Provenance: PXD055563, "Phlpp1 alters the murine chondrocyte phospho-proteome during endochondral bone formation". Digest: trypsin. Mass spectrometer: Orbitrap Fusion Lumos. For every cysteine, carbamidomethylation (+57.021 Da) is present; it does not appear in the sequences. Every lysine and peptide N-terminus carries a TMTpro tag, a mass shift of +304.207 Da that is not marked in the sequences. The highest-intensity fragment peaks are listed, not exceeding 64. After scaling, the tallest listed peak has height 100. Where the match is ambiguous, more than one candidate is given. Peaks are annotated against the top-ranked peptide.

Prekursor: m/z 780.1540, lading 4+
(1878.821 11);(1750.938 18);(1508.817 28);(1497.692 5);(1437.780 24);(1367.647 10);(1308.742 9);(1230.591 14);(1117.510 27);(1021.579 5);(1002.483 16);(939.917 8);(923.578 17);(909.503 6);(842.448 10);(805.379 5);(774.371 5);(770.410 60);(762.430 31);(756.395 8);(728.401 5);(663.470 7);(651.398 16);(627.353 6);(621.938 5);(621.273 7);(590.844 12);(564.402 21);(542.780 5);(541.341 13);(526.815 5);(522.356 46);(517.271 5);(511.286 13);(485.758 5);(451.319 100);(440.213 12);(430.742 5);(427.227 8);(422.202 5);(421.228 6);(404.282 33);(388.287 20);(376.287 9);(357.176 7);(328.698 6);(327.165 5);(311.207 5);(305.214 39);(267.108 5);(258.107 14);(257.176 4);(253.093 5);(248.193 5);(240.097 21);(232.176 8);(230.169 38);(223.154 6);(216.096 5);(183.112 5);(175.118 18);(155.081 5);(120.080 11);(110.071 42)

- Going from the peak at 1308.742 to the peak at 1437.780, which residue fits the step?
  With a residue mass of 129.043, glutamate (E) matches the gap of 129.038.

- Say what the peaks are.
  175.118 = y1; 774.371 = y6; 1002.483 = y8; 1117.510 = y9; 1230.591 = y10; 1367.647 = y11; 923.578 = b3; 526.815 = b4^2; 590.844 = b5^2; 1308.742 = b6; 1437.780 = b7; 1508.817 = b8; 1750.938 = b10; 357.176 = internal EVQ; 110.071 = H immonium; 305.214 = cleaved tag

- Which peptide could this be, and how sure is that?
  GEKEQQEAIEHIDEVQNEIDR
How sure: confident, 98%
Could also be: none

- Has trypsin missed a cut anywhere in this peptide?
  Yes: after K3 (1 in all).

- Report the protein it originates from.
  Protein SET (Set, Q9EQU5), residues 36 to 56; it is shared, with other genes numbering 1.